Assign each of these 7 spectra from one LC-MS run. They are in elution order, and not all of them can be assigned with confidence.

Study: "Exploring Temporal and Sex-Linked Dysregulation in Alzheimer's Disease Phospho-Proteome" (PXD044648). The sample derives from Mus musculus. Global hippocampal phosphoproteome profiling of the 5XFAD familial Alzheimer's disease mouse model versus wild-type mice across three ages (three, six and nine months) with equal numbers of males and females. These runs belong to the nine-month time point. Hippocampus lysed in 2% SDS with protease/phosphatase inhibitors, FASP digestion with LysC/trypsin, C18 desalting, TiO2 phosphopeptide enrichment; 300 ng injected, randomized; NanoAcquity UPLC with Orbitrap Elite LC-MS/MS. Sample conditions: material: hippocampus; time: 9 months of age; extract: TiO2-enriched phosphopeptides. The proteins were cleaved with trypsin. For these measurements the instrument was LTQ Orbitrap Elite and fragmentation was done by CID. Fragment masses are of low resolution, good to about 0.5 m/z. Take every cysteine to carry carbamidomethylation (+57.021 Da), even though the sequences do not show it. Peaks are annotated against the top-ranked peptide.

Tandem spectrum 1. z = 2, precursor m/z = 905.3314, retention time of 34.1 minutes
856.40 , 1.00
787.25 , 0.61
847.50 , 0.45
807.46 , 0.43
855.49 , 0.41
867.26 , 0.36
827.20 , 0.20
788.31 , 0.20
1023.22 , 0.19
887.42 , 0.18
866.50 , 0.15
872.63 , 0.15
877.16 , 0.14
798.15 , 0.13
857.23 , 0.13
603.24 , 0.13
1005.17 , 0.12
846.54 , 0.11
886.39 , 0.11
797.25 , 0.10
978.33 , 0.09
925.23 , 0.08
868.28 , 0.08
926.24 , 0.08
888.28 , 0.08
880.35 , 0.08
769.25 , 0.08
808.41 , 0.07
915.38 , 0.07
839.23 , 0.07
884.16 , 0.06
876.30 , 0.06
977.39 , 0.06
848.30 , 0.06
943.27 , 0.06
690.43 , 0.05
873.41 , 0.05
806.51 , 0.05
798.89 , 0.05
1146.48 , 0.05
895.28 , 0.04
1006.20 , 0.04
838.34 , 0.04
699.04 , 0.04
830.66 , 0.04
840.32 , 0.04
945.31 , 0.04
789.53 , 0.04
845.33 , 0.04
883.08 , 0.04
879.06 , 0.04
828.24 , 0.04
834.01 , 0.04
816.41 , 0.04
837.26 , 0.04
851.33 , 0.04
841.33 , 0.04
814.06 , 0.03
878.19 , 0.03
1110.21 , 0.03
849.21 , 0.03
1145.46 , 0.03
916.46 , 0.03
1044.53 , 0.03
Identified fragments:
603.24 → y(7)
690.43 → y(8)
769.25 → y(9)-18
787.25 → y(9)
788.31 → y(9) iso1
797.25 → b(7)-98
856.40 → parent-98^2
877.16 → b(7)-18
895.28 → b(7)
915.38 → y(10)
916.46 → y(10) iso1
925.23 → b(8)-98
1005.17 → b(8)-18
1023.22 → b(8)
1044.53 → y(11)
1145.46 → y(12)
Putative IDs:
1. S[Phospho]QSS[Phospho]DTEQPSPTSGGGK, very low
2. S[Phospho]QS[Phospho]SDTEQPSPTSGGGK, very low
3. SQS[Phospho]S[Phospho]DTEQPSPTSGGGK, very low
4. SQS[Phospho]SDT[Phospho]EQPSPTSGGGK, very low

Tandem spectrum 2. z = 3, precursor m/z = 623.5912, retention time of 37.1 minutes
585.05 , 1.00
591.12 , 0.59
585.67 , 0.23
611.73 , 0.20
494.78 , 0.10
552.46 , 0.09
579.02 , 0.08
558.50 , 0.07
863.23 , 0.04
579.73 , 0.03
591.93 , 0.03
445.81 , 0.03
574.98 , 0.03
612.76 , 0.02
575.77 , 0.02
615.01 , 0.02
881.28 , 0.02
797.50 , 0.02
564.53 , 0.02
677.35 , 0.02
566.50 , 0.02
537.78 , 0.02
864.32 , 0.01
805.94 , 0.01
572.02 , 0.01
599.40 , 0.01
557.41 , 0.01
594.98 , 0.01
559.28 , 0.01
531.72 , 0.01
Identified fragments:
445.81 → y(7)-98^2
494.78 → y(7)^2
552.46 → y(8)^2
591.12 → parent-98^3
611.73 → y(9)-18^2
Putative IDs:
1. EEQELHDIHS[Phospho]TRS[Phospho]K, low
2. EEQELHDIHST[Phospho]RS[Phospho]K, very low
3. EEQELHDIHS[Phospho]T[Phospho]RSK, very low

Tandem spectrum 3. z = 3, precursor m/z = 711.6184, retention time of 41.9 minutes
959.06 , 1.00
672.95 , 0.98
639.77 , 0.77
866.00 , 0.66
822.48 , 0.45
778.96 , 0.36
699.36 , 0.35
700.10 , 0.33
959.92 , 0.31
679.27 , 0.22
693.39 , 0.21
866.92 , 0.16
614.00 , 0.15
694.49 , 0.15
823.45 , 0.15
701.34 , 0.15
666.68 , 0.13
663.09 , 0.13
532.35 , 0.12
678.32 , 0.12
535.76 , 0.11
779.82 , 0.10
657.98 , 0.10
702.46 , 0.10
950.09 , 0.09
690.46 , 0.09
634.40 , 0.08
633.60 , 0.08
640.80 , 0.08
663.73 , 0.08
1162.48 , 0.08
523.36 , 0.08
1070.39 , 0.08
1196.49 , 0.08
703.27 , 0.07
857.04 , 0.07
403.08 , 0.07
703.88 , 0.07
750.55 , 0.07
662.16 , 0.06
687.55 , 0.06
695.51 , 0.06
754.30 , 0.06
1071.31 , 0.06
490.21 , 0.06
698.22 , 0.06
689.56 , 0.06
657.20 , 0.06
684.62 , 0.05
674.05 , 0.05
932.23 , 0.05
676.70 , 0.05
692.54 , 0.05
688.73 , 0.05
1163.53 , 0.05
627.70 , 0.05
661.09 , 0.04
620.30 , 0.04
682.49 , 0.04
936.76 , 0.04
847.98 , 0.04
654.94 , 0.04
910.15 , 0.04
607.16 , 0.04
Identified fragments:
403.08 → b(3)
490.21 → b(4)
532.35 → b(10)^2
535.76 → y(10)^2
614.00 → y(11)^2
634.40 → b(6)
639.77 → y(18)^3
657.20 → y(12)^2
678.32 → y(19)^3
679.27 → parent-98^3
750.55 → y(14)^2
778.96 → y(15)^2
822.48 → y(16)^2
866.00 → y(17)^2
910.15 → y(18)-98^2
950.09 → y(18)-18^2
959.06 → y(18)^2
1070.39 → y(10)
1071.31 → y(10) iso1
Putative IDs:
1. TDWSSGDASRPSSDSADS[Phospho]PK, moderate
2. TDWSSGDASRPSSDS[Phospho]ADSPK, very low
3. TDWSSGDASRPSS[Phospho]DSADSPK, very low
4. TDWSSGDASRPS[Phospho]SDSADSPK, very low

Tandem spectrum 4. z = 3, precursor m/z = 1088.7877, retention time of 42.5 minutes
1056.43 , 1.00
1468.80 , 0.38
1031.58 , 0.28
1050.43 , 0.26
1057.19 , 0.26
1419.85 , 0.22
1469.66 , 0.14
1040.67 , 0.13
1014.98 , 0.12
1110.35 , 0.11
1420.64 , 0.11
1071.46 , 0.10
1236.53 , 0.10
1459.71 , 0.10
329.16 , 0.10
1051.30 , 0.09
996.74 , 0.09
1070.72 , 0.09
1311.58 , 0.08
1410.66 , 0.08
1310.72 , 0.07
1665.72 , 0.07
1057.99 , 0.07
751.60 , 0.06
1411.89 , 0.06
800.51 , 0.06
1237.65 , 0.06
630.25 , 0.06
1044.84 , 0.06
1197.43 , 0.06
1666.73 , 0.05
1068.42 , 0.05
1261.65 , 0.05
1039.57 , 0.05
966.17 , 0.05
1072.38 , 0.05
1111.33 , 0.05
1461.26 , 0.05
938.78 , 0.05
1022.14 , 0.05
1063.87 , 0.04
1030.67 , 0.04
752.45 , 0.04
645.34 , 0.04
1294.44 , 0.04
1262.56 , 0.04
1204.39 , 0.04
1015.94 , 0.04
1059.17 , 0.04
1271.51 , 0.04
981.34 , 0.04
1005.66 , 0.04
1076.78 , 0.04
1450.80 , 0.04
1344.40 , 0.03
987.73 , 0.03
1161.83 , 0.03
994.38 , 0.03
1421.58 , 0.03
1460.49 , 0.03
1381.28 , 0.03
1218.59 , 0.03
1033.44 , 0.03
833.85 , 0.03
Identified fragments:
329.16 → y(3)
645.34 → y(7)
800.51 → y(15)^2
1014.98 → y(19)^2
1033.44 → b(9)-17
1050.43 → b(9)
1051.30 → b(9) iso1
1056.43 → parent-98^3
1197.43 → y(11)
1218.59 → b(11)-18
1236.53 → b(11)
1237.65 → b(11) iso1
1261.65 → b(23)-98^2
1294.44 → y(25)-98^2
1310.72 → b(23)^2
1419.85 → b(27)-98^2
1459.71 → b(27)-18^2
1468.80 → b(27)^2
1665.72 → b(15)
1666.73 → b(15) iso1
Putative IDs:
1. LSLQHTQQNADGQEDGESERNS[Phospho]DGSGDPGR, low
2. LSLQHTQQNADGQEDGES[Phospho]ERNSDGSGDPGR, very low

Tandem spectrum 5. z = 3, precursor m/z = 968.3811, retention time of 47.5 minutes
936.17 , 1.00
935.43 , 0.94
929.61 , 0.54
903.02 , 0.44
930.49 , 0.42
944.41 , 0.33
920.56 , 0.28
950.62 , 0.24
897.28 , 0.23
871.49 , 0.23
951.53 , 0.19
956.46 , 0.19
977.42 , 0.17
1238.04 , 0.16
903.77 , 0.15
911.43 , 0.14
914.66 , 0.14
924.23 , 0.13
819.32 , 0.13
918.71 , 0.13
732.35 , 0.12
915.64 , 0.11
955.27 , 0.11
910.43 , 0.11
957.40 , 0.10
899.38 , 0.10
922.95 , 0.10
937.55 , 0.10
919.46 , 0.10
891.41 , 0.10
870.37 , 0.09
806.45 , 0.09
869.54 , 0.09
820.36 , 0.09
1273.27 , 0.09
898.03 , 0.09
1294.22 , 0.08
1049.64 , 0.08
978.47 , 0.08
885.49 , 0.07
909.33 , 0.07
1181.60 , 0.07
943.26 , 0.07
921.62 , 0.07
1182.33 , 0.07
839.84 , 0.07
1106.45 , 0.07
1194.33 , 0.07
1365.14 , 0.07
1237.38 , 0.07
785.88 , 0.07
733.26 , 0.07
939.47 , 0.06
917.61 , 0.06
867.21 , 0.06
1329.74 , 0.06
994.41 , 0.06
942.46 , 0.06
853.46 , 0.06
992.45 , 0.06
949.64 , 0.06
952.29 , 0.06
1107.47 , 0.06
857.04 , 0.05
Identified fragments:
732.35 → y(7)
733.26 → y(7) iso1
785.88 → b(17)-98^2
819.32 → y(8)
867.21 → y(16)^2
899.38 → b(18)^2
920.56 → y(9)
921.62 → y(9) iso1
924.23 → y(17)^2
936.17 → parent-98^3
977.42 → y(10)
978.47 → y(10) iso1
992.45 → b(20)^2
1106.45 → y(11)
1107.47 → y(11) iso1
1294.22 → b(26)^2
1329.74 → b(27)^2
1365.14 → b(28)^2
Putative IDs:
1. S[Phospho]EAAAPHAAGGGLS[Phospho]SDEEEGTSSQAEAAR, low
2. S[Phospho]EAAAPHAAGGGLSS[Phospho]DEEEGTSSQAEAAR, low
3. SEAAAPHAAGGGLS[Phospho]S[Phospho]DEEEGTSSQAEAAR, very low

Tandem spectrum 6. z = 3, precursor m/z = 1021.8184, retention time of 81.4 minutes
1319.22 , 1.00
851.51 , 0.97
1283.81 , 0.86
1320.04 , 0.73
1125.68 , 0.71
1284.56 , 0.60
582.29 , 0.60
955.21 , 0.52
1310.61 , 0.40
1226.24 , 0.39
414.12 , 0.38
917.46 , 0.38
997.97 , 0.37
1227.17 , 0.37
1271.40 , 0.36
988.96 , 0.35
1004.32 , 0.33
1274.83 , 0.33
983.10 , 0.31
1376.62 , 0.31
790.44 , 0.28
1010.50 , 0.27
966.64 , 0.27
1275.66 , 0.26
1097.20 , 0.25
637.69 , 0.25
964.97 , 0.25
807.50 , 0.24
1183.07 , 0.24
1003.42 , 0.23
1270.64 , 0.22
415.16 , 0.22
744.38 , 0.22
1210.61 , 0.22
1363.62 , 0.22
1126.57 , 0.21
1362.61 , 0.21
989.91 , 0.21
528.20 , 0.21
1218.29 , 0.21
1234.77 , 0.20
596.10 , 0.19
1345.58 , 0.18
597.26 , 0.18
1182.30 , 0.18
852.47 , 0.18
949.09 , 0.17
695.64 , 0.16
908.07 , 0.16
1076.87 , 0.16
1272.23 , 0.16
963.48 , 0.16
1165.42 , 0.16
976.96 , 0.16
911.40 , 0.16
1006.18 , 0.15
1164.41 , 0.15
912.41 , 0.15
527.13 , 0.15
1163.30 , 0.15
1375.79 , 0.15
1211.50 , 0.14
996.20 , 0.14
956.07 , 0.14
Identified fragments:
582.29 → y(10)^2
744.38 → y(7)-98
851.51 → y(15)^2
908.07 → y(16)^2
917.46 → y(25)^3
955.21 → y(26)^3
964.97 → y(17)^2
966.64 → y(18)-98^2
988.96 → parent-98^3
1097.20 → y(19)^2
1125.68 → y(20)^2
1163.30 → y(10)
1226.24 → y(22)^2
1234.77 → y(23)-98^2 or b(23)-18^2
1283.81 → y(23)^2
1319.22 → y(24)^2
1345.58 → b(13)-17
1362.61 → b(13)
1363.62 → b(13) iso1
1375.79 → y(25)^2
Putative IDs:
1. SLLLADSNGYTNLPDVVQPSHS[Phospho]PTENSK, moderate
2. SLLLADSNGYTNLPDVVQPSHSPTENS[Phospho]K, very low
3. SLLLADSNGYTNLPDVVQPS[Phospho]HSPTENSK, very low
4. SLLLADSNGYTNLPDVVQPSHSPT[Phospho]ENSK, very low

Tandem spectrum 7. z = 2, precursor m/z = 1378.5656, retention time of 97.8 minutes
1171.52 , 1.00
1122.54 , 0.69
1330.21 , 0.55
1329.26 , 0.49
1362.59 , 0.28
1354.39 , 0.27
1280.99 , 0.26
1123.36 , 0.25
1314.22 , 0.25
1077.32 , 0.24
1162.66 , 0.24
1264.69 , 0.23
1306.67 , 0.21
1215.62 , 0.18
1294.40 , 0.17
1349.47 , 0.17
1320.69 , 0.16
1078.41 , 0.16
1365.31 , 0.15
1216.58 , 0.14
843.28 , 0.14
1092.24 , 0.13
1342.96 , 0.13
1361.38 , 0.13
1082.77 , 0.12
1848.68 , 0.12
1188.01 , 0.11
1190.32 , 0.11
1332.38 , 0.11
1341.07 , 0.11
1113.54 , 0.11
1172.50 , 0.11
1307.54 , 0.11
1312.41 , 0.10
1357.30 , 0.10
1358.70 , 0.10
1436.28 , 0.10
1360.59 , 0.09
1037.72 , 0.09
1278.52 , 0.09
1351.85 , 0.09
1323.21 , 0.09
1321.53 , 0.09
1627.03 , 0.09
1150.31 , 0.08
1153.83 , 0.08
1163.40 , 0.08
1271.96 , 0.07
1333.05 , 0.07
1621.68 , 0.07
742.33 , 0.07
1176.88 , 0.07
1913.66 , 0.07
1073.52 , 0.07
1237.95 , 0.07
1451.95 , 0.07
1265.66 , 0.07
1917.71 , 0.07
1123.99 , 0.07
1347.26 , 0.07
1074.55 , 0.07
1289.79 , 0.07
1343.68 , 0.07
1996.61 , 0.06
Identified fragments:
742.33 → b(6)
843.28 → y(7)
1077.32 → y(9)
1078.41 → y(9) iso1
1122.54 → y(20)-98^2
1171.52 → y(20)^2
1190.32 → y(10)
1215.62 → y(21)-98^2
1264.69 → y(21)^2
1271.96 → y(22)-98^2
1329.26 → parent-98^2
1621.68 → y(14)
1913.66 → b(16)
1996.61 → y(17)-18
Putative IDs:
1. DLWPMVS[Phospho]PEDTQSLSFSEES[Phospho]PSK, moderate
2. DLWPMVS[Phospho]PEDTQSLSFSEESPS[Phospho]K, very low
3. DLWPMVS[Phospho]PEDTQSLSFS[Phospho]EESPSK, very low